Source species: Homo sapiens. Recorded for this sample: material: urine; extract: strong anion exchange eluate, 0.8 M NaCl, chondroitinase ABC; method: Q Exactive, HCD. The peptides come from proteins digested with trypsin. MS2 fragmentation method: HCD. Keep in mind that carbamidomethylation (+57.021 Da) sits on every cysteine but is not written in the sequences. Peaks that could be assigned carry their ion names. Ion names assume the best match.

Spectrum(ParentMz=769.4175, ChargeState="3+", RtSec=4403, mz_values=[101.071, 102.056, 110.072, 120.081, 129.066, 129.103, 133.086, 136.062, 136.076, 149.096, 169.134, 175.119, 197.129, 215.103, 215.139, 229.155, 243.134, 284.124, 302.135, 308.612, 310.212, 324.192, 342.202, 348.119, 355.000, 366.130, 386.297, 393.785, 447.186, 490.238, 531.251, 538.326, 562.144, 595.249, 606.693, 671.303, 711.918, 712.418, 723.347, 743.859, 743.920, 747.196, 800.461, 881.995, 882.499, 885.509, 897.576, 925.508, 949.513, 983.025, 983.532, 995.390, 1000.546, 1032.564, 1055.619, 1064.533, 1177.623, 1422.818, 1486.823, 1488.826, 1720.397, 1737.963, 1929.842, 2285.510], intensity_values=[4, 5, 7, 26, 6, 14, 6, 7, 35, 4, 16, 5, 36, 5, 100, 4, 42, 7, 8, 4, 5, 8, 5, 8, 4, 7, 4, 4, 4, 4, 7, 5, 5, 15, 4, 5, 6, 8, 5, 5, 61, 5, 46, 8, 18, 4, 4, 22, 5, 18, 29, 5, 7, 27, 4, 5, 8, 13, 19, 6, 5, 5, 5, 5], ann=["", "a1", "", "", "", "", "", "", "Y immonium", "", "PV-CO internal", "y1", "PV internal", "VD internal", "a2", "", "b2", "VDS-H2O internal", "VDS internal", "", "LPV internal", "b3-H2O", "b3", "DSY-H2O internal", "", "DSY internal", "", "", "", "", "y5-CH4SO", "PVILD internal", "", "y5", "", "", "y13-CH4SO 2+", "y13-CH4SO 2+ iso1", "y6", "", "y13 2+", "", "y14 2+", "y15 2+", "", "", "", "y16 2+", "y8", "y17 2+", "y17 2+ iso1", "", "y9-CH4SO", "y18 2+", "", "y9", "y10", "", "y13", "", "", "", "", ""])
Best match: EIVDSYLPVILDIIKGEM(+15.99)SR (near certain, 99%)
Modifications: oxidation on M18; Chemical formula: C103H172N24O33S; Precursor mass error: +2.9 ppm; Matched intensity: 75%; Organism: Homo sapiens; Neutral mass: 2305.231 Da